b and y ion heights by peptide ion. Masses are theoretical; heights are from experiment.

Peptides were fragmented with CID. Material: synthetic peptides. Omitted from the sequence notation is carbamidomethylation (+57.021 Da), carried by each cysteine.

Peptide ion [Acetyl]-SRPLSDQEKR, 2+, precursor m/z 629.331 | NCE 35
286.1510 23 b2
303.2139 50 y2
413.7063 2 b7^2
432.2565 1 y3
478.2276 5 b8^2
486.7591 9 y8^2
496.2878 3 b4
542.2751 11 b9^2
560.3151 75 y4
564.8096 2 y9^2
583.3198 3 b5
675.3420 3 y5
698.3468 100 b6
762.3741 7 y6
826.4053 6 b7
875.4581 2 y7
955.4479 70 b8
972.5109 49 y8
1083.5430 38 b9

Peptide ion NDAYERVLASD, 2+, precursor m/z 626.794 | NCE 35
221.0768 19 y2
230.0771 7 b2
292.1139 24 y3
301.1143 13 b3
405.1980 8 y4
424.6985 1 b7^2
464.1776 7 b4
476.7404 2 y8^2
481.2405 5 b8^2
504.2664 5 y5
512.2589 3 y9^2
516.7591 24 b9^2
560.2751 59 b10^2
569.7724 5 y10^2
593.2202 5 b5
660.3675 9 y6
749.3213 7 b6
789.4101 19 y7
848.3897 24 b7
952.4734 20 y8
961.4738 100 b8
1023.5106 11 y9
1032.5109 63 b9

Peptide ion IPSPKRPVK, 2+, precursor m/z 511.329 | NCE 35
147.1128 1 y1
211.1441 9 b2
250.1712 3 y4^2
262.1656 1 b5^2
298.1761 9 b3
314.2187 4 y5^2
343.2340 8 y3
362.7451 24 y6^2
388.7425 9 b7^2
395.2289 3 b4
406.2610 67 y7^2
438.2767 32 b8^2
454.7874 100 y8^2
499.3351 52 y4
523.3239 3 b5
627.4301 8 y5
679.4250 9 b6
724.4828 48 y6
776.4777 1 b7
811.5148 40 y7
875.5461 9 b8
908.5676 9 y8

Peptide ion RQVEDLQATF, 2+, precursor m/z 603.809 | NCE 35
267.1339 14 y2
338.1711 5 y3
384.2354 2 b3
435.2274 3 b7^2
466.2296 5 y4
470.7460 19 b8^2
513.2780 5 b4
521.2698 100 b9^2
579.3137 1 y5
628.3049 2 b5
741.3890 8 b6
869.4476 17 b7
940.4847 26 b8
1041.5323 5 b9

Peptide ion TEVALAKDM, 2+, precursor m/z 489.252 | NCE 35
150.0583 5 y1
231.0975 82 b2
265.0853 25 y2
324.6729 21 y6^2
330.1660 38 b3
357.2133 1 b7^2
374.2071 7 y7^2
393.1802 52 y3
401.2031 23 b4
414.7267 9 b8^2
464.2173 59 y4
514.2871 23 b5
577.3014 43 y5
585.3243 25 b6
648.3385 77 y6
713.4192 19 b7
747.4069 100 y7
828.4462 24 b8

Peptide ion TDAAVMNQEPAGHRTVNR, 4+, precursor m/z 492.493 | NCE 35
217.0819 10 b2
288.1190 3 b3
336.5213 6 y9^3
359.1561 5 b4
420.2334 2 y7^2
422.2217 2 y11^3
455.7519 3 y8^2
458.2245 9 b5
460.2360 10 y12^3
504.2783 70 y9^2
527.2476 1 b15^3
536.9390 26 y14^3
560.6180 25 y15^3
568.7996 17 y10^2
584.2971 100 y16^3
589.2650 4 b6
598.2847 3 b17^3
622.6393 7 y17^3
632.8289 8 y11^2
645.3791 1 y5
689.8503 7 y12^2
703.3079 1 b7
755.3706 3 y13^2
804.9048 1 y14^2

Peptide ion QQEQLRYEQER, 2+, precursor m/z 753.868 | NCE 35
304.1616 10 y2
386.1670 3 b3
392.2090 1 b6^2
432.2201 59 y3
440.7172 7 y6^2
473.7407 5 b7^2
497.2592 68 y7^2
514.2256 2 b4
538.2620 3 b8^2
561.2627 100 y4
625.8098 59 y9^2
627.3097 3 b5
666.8126 20 b10^2
689.8391 54 y10^2
724.3260 88 y5
783.4108 11 b6
880.4272 3 y6
946.4741 7 b7
993.5112 3 y7
1075.5167 46 b8
1121.5698 4 y8
1203.5753 12 b9
1250.6124 3 y9
1332.6179 68 b10
1378.6710 1 y10

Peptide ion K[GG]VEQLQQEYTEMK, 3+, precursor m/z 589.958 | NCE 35
278.1533 15 y2
300.1610 3 b4^2
336.1571 2 y5^2
342.2136 34 b2
356.7030 41 b5^2
400.6784 2 y6^2
407.1959 22 y3
420.7323 100 b6^2
464.7077 46 y7^2
471.2562 15 b3
484.7616 46 b7^2
508.2436 30 y4
528.7369 41 y8^2
549.2829 53 b8^2
599.3148 47 b4
630.8146 26 b9^2
649.3083 7 y10^2
671.3069 69 y5
681.3384 11 b10^2
712.3988 44 b5
713.8296 30 y11^2
745.8597 16 b11^2
763.3638 5 y12^2
800.3495 59 y6
811.3799 14 b12^2
840.4574 32 b6
928.4081 93 y7
968.5160 3 b7
1056.4667 8 y8

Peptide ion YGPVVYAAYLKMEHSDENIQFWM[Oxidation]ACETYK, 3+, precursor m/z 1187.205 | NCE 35
411.2238 6 y3
417.2133 8 b4
459.6884 2 y7^2
516.2817 20 b5
540.2664 6 y4
613.3344 1 b11^2
626.2623 2 y9^2
679.3450 11 b6
700.2971 10 y5
746.8336 4 y11^2
750.3821 11 b7
771.3342 20 y6
803.8550 5 y12^2
811.9054 6 b14^2
821.4192 14 b8
855.4214 11 b15^2
868.3763 4 y13^2
912.9349 15 b16^2
918.3696 22 y7
925.8898 5 y14^2
969.4058 5 y15^2
977.4562 22 b17^2
984.4825 14 b9
1034.4777 46 b18^2
1037.9353 32 y16^2
1091.0197 61 b19^2
1097.5667 24 b10
1102.4567 14 y17^2
1104.4489 32 y8
1155.0490 26 b20^2
1225.6616 5 b11
1228.5833 27 b21^2
1232.0243 24 y19^2
1251.5173 40 y9
1288.5664 14 y20^2
1321.6228 20 b22^2
1356.7020 8 b12
1370.0980 34 y21^2
1379.5759 38 y10
1405.6166 26 y22^2
1430.6591 8 b24^2
1441.1351 8 y23^2
1485.7446 11 b13
1492.6599 16 y11
1510.6744 1 b25^2
1522.6667 100 y24^2
1572.2010 43 y25^2
1606.7029 9 y12
1621.7352 6 y26^2
1622.8036 4 b14
1625.7196 2 b27^2
1670.2616 4 y27^2
1698.7723 1 y28^2
1707.2512 12 b28^2
1709.8356 4 b15
1735.7455 8 y13
1824.8625 4 b16
1850.7723 2 y14
1937.8044 4 y15

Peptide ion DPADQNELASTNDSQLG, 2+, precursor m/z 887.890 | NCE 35
284.1241 9 b3
399.1510 2 b4
519.2409 3 y5
527.2096 6 b5
633.2839 16 y6
641.2526 5 b6
734.3315 17 y7
770.2952 22 b7
821.3635 78 y8
954.4163 100 b9
1005.4847 16 y10
1041.4484 20 b10
1134.5273 3 y11
1142.4960 9 b11
1248.5702 3 y12
1256.5389 5 b12
1371.5659 5 b13
1376.6288 3 y13
1458.5979 3 b14
1586.6565 6 b15